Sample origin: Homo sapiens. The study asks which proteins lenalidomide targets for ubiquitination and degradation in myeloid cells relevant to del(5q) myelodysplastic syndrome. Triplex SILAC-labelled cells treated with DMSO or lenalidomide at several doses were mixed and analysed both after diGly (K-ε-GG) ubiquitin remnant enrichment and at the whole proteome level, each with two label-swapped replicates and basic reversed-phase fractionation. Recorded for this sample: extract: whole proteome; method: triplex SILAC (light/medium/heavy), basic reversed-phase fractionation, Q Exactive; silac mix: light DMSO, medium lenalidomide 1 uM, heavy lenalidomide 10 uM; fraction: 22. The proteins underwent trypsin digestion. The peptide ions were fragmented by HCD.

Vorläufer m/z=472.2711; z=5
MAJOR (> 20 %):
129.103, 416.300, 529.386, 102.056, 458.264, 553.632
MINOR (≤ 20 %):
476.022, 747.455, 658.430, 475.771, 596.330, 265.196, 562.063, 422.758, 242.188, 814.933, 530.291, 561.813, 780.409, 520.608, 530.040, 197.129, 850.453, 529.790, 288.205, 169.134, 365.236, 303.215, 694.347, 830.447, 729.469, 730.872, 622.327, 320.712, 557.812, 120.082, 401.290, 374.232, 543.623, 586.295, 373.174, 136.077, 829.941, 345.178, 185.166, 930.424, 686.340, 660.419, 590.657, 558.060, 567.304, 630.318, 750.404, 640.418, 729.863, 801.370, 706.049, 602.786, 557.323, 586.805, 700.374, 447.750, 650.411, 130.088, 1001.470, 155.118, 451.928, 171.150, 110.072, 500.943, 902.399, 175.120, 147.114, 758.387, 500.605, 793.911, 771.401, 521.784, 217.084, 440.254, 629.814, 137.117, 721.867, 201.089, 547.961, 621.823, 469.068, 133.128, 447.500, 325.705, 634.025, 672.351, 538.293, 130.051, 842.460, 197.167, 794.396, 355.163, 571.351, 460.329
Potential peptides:
1) LKTDIKVVDRDSEEAEIIRK - confident
Elemental formula: C101H177N29O35 | Cleavages seen: 13 of 19 | Protein match: Poly [ADP-ribose] polymerase 1 (PARP1, P09874) | Location: 797-816 | Species: Homo sapiens | Residues whose order the peaks leave open: L1-K2, T3-D4, D9-E13
Peak identities: 102.06 = immonium E, 129.10 = y(1)-H2O, 130.09 = y(1)-NH3, 147.11 = y(1), 242.19 = b(2), 265.20 = y(4)^2, 303.22 = y(2), 320.71 = y(5)-H2O^2, 345.18 = internal-KTD, 365.24 = y(6)^2, 416.30 = y(3), 440.25 = b(4)-H2O, 458.26 = b(4), 500.61 = b(13)^3, 500.94 = b(13)^3 13C, 520.61 = y(13)^3, 529.39 = y(4), 543.62 = b(14)^3, 553.63 = y(14)^3, 567.30 = b(15)^3, 571.35 = b(5), 596.33 = y(15)^3, 634.03 = y(16)^3, 640.42 = y(5)-H2O, 658.43 = y(5), 706.05 = y(18)^3, 721.87 = y(12)-H2O^2, 729.47 = y(6), 730.87 = y(12)^2, 750.40 = b(13)^2, 771.40 = y(13)-H2O^2, 780.41 = y(13)^2, 814.93 = b(14)^2, 829.94 = y(14)^2, 830.45 = y(14)^2 13C, 850.45 = b(15)^2